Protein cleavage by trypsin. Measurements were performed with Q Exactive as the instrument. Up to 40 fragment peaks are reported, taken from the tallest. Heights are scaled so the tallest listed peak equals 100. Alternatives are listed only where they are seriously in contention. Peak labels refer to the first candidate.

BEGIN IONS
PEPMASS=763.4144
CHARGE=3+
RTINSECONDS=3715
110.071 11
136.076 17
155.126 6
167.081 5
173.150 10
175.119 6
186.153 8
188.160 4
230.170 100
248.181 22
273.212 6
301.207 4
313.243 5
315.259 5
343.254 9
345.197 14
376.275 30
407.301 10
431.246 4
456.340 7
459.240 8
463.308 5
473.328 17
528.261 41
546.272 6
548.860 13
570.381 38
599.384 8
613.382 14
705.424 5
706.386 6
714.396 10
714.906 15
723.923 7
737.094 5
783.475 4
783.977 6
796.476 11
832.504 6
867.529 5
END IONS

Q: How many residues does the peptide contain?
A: A total of 14 residues.

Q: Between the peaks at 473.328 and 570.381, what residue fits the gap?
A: That is a gap of 97.053, so it matches proline (P) (residue mass 97.053).

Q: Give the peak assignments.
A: 376.275 is y_1+ +K[TMT6plex], 473.328 is y_2+ +P, 570.381 is y_3+ +P, 796.476 is y_5+ +PE, 783.475 is y_10++, 345.197 is b_1+ +[TMT6plex]-D, 459.240 is b_2+ +N, 528.261 is b_3-H3PO4+, 431.246 is a_2+, 867.529 is internal-PPPAFK[TMT6plex], 230.170 is whole tag, 783.977 is y_10++ M+1

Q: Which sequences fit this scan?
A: [TMT6plex]-DNS[Phospho]PPPAFK[TMT6plex]PEPPK[TMT6plex] (prob. 99%)